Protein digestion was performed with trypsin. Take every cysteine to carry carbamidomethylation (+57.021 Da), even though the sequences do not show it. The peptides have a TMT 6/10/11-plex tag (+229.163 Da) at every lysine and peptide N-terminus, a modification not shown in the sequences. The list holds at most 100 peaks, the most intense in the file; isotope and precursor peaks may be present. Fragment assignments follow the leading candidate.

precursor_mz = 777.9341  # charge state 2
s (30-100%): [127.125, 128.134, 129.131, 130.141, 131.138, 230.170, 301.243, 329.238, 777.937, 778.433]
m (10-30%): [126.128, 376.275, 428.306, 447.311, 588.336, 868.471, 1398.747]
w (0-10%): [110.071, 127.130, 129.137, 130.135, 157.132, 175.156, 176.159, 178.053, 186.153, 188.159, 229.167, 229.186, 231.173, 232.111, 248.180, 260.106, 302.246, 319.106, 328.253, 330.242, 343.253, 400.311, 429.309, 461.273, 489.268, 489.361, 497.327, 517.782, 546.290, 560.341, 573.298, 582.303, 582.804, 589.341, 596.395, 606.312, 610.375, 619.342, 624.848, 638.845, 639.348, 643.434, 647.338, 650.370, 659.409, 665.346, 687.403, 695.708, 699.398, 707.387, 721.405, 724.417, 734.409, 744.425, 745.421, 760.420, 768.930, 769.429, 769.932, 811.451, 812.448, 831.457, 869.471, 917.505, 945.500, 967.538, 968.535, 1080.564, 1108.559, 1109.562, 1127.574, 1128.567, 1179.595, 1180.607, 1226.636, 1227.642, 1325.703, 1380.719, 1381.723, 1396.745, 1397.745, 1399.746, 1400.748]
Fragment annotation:
ion	m/z
y1 +K	376.275
y2 +A	447.311
y3 +Y	610.375
y4 +N	724.417
y5 +S	811.451
y6 +G	868.471
y7 +V	967.538
y8 +C	1127.574
y9 +V	1226.636
b1 +V	329.238
b2 +V	428.306
b3 +C	588.336
b4 +V	687.403
b5 +G	744.425
b6 +S	831.457
b7 +N	945.500
b8 +Y	1108.559
b9 +A	1179.595
y4-NH3	707.387
a1	301.243
a2	400.311
a3	560.341
a4	659.409
a7	917.505
a8	1080.564
p-H2O++	768.930
p-NH3++	769.429
p++	777.937
int(VC-CO)	232.111
int(VC)	260.106
cleaved tag	230.170
tag reporter	126.128
tag reporter	127.125
tag reporter	127.130
tag reporter	128.134
tag reporter	129.131
tag reporter	129.137
tag reporter	130.135
tag reporter	130.141
tag reporter	131.138
cleaved tag isotope	231.173
a1 isotope	302.246
b1 isotope	330.242
b2 isotope	429.309
b3 isotope	589.341
p-NH3++ isotope	769.932
y5 isotope	812.448
y6 isotope	869.471
y7 isotope	968.535
b8 isotope	1109.562
b9 isotope	1180.607
y9 isotope	1227.642
Possible peptides:
1) VVCVGSNYAK, probability 90%
Mods: only the fixed ones | Chemical formula: C63[13C]8H117N15[15N]2O19S | Theoretical neutral mass: 1553.8641 Da | Precursor error: -6.7 ppm | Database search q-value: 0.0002 | Precursor neutral mass: 1553.854 Da | Stretches of unproven order: none